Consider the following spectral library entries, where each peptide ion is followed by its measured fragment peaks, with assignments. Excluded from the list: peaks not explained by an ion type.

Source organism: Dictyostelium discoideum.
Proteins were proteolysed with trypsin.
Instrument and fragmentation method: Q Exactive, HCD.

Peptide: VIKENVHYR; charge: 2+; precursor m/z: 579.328
84.082, 593 <K-NH3 immonium>
86.097, 897 <L/I immonium>
110.072, 106 <H immonium>
175.120, 276 <y1>
185.166, 773 <a2>
213.161, 103 <b2>
242.187, 67 <int IK>
338.184, 216 <y2>
409.200, 73 <y6 2+>
464.738, 216 <y7-NH3 2+>
473.251, 714 <y7 2+>
475.243, 101 <y3>
529.792, 221 <y8 2+>
574.312, 78 <y4>
688.352, 516 <y5>
817.400, 999 <y6>
928.467, 93 <y7-NH3>
945.495, 864 <y7>
Est. probability: 99%

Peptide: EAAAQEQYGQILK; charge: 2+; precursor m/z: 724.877
101.072, 368 <Q immonium>
102.056, 264 <a1>
115.087, 266 <int AA-CO>
129.103, 641 <y1-H2O>
130.087, 316 <y1-NH3>
136.076, 232 <Y immonium>
143.082, 403 <int AA>
147.113, 708 <y1>
173.092, 775 <a2>
183.077, 426 <b2-H2O>
186.088, 112 <int GQ>
200.104, 399 <int AQ>
201.087, 999 <b2>
240.099, 103 <int QE-H2O>
254.114, 668 <b3-H2O>
258.110, 257 <int QE>
260.198, 598 <y2>
271.140, 109 <int AAQ>
272.124, 774 <b3>
325.151, 308 <b4-H2O>
329.146, 222 <int AQE>
342.181, 105 <int AAAQ>
343.163, 87 <b4>
349.153, 306 <int QYG>
373.282, 269 <y3>
453.211, 85 <b5-H2O>
477.210, 117 <int QYGQ>
544.793, 281 <y9-H2O 2+>
558.363, 630 <y5>
721.424, 680 <y6>
832.456, 330 <y7-NH3>
849.481, 438 <y7>
960.511, 123 <y8-H2O>
978.529, 941 <y8>
1089.561, 454 <y9-NH3>
1106.587, 445 <y9>
Est. probability: 99%